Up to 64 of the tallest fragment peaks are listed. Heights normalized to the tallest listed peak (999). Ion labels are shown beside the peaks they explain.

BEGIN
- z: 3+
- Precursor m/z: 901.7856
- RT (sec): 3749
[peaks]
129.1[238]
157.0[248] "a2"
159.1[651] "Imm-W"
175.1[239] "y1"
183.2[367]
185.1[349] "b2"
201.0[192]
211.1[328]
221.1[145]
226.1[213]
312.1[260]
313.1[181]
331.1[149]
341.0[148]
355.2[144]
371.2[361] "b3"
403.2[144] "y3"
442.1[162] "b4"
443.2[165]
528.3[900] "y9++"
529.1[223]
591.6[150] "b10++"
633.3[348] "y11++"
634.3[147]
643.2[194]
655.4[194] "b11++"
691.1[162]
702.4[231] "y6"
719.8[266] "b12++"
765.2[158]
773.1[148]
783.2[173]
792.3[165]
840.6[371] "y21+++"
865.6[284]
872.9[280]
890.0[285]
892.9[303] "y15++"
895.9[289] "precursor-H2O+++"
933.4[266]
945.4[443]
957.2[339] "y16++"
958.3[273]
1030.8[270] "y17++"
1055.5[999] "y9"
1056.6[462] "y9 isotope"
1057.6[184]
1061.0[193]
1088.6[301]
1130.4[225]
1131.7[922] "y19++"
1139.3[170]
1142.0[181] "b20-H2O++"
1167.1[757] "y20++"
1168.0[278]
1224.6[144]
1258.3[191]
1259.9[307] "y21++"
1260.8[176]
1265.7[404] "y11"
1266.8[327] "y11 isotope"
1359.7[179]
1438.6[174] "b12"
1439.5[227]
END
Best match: SPWASDFKDFQEPLPQKGLEVER, very strong
Modified residues: none
Chemical formula: C123H183N31O38
Calculated monoisotopic mass: 2702.3340 Da
Precursor mass error: +0.3 ppm
Cleavages seen: 13 of 22
Protein match: Microtubule-associated protein 1A (Map1a, Q9QYR6)
Location: 1720-1742
Order not shown by the fragments: S1-P2, S5-D6, D9-F10, P13-L14, P15-K17, G18-E20, V21-E22

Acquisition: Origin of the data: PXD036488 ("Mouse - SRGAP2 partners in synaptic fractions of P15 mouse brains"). Biological source: Mus musculus. Recorded for this sample: strain: Swiss; material: brain synaptic membrane fraction; time: postnatal day 15; extract: co-immunoprecipitation, on-bead tryptic digest. Protease for the digest: trypsin. Spectra were acquired by HCD fragmentation; the instrument was Orbitrap Fusion. MS2 resolution: low (0.5 m/z tolerance).